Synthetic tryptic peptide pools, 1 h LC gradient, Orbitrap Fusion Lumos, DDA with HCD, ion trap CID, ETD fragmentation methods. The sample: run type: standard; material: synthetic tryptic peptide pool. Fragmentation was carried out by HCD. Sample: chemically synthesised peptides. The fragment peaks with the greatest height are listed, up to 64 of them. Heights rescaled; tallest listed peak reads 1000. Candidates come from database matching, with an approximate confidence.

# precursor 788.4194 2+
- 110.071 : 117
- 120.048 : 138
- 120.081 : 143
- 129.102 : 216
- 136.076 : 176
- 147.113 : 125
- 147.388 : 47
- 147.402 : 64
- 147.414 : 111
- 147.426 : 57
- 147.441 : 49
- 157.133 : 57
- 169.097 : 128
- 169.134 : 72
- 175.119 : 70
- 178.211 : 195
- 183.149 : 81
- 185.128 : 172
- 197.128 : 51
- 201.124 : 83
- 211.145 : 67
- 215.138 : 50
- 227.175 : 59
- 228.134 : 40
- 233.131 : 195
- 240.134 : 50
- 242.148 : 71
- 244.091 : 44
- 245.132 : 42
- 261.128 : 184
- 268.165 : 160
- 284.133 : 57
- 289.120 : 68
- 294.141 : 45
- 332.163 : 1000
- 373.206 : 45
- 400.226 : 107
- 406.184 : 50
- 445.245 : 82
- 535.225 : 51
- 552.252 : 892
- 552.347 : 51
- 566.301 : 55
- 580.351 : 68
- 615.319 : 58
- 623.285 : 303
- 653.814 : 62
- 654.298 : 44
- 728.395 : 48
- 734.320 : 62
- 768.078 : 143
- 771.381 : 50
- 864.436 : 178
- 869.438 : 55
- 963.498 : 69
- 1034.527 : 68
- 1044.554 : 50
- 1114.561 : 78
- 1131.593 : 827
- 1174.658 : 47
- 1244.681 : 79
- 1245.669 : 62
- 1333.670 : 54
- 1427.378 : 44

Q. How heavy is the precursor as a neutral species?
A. 1574.824 Da, the result of (m/z minus 1.00728) times 2.

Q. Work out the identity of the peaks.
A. 284.133 (y2); 552.252 (y5); 623.285 (y6); 864.436 (y8); 963.498 (y9); 1034.527 (y10); 1131.593 (y11); 566.301 (y11^2); 1244.681 (y12); 185.128 (b2); 332.163 (b3); 445.245 (b4); 535.225 (y5-NH3); 734.320 (y7-NH3); 1114.561 (y11-NH3); 268.165 (b3-CH4SO); 157.133 (a2); 169.097 (PA internal); 183.149 (LP-CO internal); 211.145 (LP internal); 233.131 (LM[Oxidation]-CO internal); 242.148 (LQ internal); 261.128 (LM[Oxidation] internal); 406.184 (PGNH internal); 580.351 (PAVLQA internal); 110.071 (immonium H); 1245.669 (y12 iso1)

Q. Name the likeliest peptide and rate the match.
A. ALM[Oxidation]LPAVLQAPGNHQ
Assignment confidence: 99%

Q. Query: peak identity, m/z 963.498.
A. The annotation at m/z 963.498 is y9, which stands for the last 9 residues (VLQAPGNHQ), charge 1+.